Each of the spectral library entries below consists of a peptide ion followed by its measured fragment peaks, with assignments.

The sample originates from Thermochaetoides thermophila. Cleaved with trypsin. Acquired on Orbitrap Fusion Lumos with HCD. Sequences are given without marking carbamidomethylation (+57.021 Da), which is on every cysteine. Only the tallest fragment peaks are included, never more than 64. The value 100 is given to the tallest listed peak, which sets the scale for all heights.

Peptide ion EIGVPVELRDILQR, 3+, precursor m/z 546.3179
181.968:1
182.599:1
197.128:6 = int. VP
215.138:16 = a(2)
217.134:1
225.123:5 = b(2)-H2O
226.306:1
243.134:3 = b(2)
272.337:1
282.145:3 = b(3)-H2O
300.154:3 = b(3)
303.178:2 = y(2)
319.132:1
326.170:2 = int. PVE
353.218:12 = int. GVPV
371.228:2
381.213:2 = b(4)-H2O
413.579:9
416.994:1
432.220:2
457.282:5 = y(7)^2
521.802:4 = y(8)^2
529.342:2 = y(4)
571.337:3 = y(9)^2
611.350:3 = b(11)^2
616.653:1
619.864:100 = y(10)^2
648.379:1
669.403:1 = y(11)^2
669.897:2
697.909:37 = y(12)^2
710.380:2 = int. PVELRD
874.840:2
1009.952:2
1010.085:1
Certainty: 99%

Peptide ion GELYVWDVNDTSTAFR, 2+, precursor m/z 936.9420
187.071:19 = b(2)
227.102:1
235.144:9 = int. YV-CO
241.118:4
243.134:3 = int. EL
249.159:9 = int. LY-CO
263.139:5 = int. YV
272.160:6 = a(3)
277.154:9 = int. LY
282.145:2 = b(3)-H2O
286.139:5
286.155:2 = int. VW
300.155:56 = b(3)
302.113:5 = int. WD
305.113:3
322.187:4 = y(2)
329.148:1 = int. DVN
350.134:2
354.202:7
371.229:2
373.152:2
376.223:2 = int. LYV
393.224:4 = y(3)
399.224:4
401.182:4 = int. VWD
404.181:4
417.212:1
418.198:6
421.208:2
435.223:12 = a(4)
449.203:5
463.218:14 = b(4)
489.270:3
494.272:3 = y(4)
517.266:6
534.293:7 = a(5)
562.286:6 = b(5)
564.245:2 = int. YVWD
581.305:6 = y(5)
604.276:1
664.342:1 = y(6)-H2O
682.352:25 = y(6)
703.347:2
720.373:1 = a(6)
748.364:3 = b(6)
797.378:8 = y(7)
863.394:2 = b(7)
894.397:2 = y(8)-NH3
911.421:31 = y(8)
928.434:1 = precursor-NH3^2
977.470:2
1010.489:37 = y(9)
1107.505:2 = y(10)-H2O
1108.496:3 = y(10)-NH3
1125.516:53 = y(10)
1267.566:2
1293.581:3 = y(11)-H2O
1294.575:6 = y(11)-NH3
1311.594:100 = y(11)
1331.674:1
1393.643:2 = y(12)-NH3
1410.662:33 = y(12)
1573.724:6 = y(13)
1574.729:7 = y(13) M+1
Certainty: 99%

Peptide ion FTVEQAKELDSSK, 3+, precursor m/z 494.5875
183.113:5 = int. TV-H2O
186.091:6
200.103:2 = int. QA
200.140:3 = int. AK
201.124:26 = int. TV
203.118:2
216.135:3 = y(2)-H2O
221.129:60 = a(2)
229.119:11 = int. VE
231.113:12 = b(2)-H2O
234.145:10 = y(2)
240.098:9 = int. EQ-H2O
249.124:24 = b(2)
258.109:8 = int. EQ
303.167:2 = y(3)-H2O
311.136:2 = int. EQA-H2O
321.178:33 = y(3)
329.146:2 = int. EQA
330.166:3 = int. TVE
330.182:3 = b(3)-H2O
340.151:2
357.178:9 = int. VEQ
403.717:2 = y(7)^2
428.215:3 = int. VEQA
436.205:12 = y(4)
439.234:3 = y(8)^2
458.226:2 = int. TVEQ
486.254:3 = int. KELD
488.585:4 = precursor-H2O^3
503.265:13 = y(9)^2
504.242:3
529.263:3
549.289:14 = y(5)
549.776:2
550.271:5
557.295:2
558.781:37 = y(10)-H2O^2
567.787:43 = y(10)^2
599.310:2
608.315:5 = y(11)-H2O^2
617.321:100 = y(11)^2
658.840:10 = y(12)-H2O^2
660.322:6 = y(6)-H2O
667.343:2
667.845:84 = y(12)^2
672.837:16
678.331:28 = y(6)
685.353:6
730.410:4
786.401:3
788.416:2 = y(7)-H2O
796.385:4
798.437:2
806.427:26 = y(7)
814.396:5
859.449:3 = y(8)-H2O
877.464:37 = y(8)
913.464:7
987.511:5 = y(9)-H2O
988.496:12 = y(9)-NH3
1005.522:20 = y(9)
1014.511:6
1116.554:6 = y(10)-H2O
1134.565:25 = y(10)
Certainty: 99%

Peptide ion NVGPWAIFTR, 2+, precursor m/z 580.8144
183.149:3
185.164:4
186.115:3
186.123:55 = a(2)
197.091:3 = b(2)-NH3
199.108:2
201.123:3
214.118:24 = b(2)
215.021:2
216.663:2
229.117:3
230.113:3
244.165:8
256.143:5 = int. PW-CO
276.167:3 = y(2)
284.139:4 = int. PW
326.171:3
341.160:5 = int. GPW
355.175:2 = int. PWA
403.596:2
412.197:5 = int. GPWA
423.234:10 = y(3)
442.276:4
445.747:15 = y(7)^2
465.661:3
510.270:3
528.783:3
536.317:13 = y(4)
553.313:8
555.361:2
570.582:2
571.814:2 = precursor-H2O^2
607.356:25 = y(5)
793.435:18 = y(6)
890.487:24 = y(7)
947.508:100 = y(8)
986.317:3
1056.561:9
Certainty: 99%

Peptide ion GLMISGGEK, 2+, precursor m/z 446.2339
183.113:4 = int. IS-H2O
187.071:3 = int. GE
195.076:1
201.124:3 = int. IS
202.082:3 = int. SGG
217.137:34 = int. LM-CO
226.155:2
229.137:2
240.134:2
244.093:2 = int. GGE
244.166:11
245.132:9 = int. LM
257.132:11
258.145:5 = y(2)-H2O
276.155:5 = y(2)
302.153:11 = b(3)
303.130:3
313.115:2
315.167:1 = y(3)-H2O
331.125:9 = int. SGGE
332.164:2 = int. MIS
333.123:1
333.177:8 = y(3)
337.180:2
342.018:2
343.998:1
359.029:8
360.029:24
361.027:2
361.182:2 = y(7)^2
372.188:1 = y(4)-H2O
390.199:20 = y(4)
430.090:2
437.229:4 = precursor-H2O^2
442.193:2
444.209:3
459.220:4 = y(5)-H2O
462.166:2
477.230:100 = y(5)
532.288:4
547.254:1
572.304:4 = y(6)-H2O
575.250:2
575.330:1
583.294:2
590.315:76 = y(6)
618.357:1
640.807:2
647.315:12
703.344:3 = y(7)-H2O
721.355:90 = y(7)
891.458:1 = precursor
Certainty: 99%